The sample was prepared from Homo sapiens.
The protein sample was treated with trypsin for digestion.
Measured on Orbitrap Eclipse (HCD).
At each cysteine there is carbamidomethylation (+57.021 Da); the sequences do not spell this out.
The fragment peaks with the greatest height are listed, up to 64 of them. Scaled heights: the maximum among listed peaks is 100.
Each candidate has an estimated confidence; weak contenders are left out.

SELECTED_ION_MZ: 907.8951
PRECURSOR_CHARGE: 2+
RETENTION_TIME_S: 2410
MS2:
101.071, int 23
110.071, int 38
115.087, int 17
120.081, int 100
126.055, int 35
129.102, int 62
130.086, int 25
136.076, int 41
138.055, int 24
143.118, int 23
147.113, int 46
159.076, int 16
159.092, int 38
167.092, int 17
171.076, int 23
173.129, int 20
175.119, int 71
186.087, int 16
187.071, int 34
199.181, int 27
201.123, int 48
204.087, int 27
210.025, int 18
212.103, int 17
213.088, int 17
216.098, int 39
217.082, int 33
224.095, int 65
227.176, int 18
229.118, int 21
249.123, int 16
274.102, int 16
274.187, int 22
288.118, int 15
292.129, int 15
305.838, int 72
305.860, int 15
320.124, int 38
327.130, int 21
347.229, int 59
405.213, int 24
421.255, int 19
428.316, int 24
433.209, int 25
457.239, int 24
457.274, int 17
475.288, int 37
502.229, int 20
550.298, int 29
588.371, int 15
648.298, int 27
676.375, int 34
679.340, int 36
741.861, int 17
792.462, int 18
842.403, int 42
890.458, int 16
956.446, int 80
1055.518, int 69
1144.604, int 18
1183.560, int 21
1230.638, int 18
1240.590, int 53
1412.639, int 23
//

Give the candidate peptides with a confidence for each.
ADTDGDGQVNYEEFVR
Confidence: very strong

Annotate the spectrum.
imm Q (101.07) | imm F (120.08) | imm Y (136.08) | a2 (159.08) | y1 (175.12) | b2 (187.07) | internal-TDG (274.10) | y2 (274.19) | b3 (288.12) | y3 (421.26) | y4 (550.30) | y5 (679.34) | y6 (842.40) | y7 (956.45) | y8 (1055.52) | y10 (1240.59) | y12 (1412.64)

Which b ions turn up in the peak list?
b2 and b3.

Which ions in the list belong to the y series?
y1, y2, y3, y4, y5, y6, y7, y8, y10 and y12.

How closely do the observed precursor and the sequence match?
The calculated m/z comes out at 907.8950, for an error of +0.1 ppm.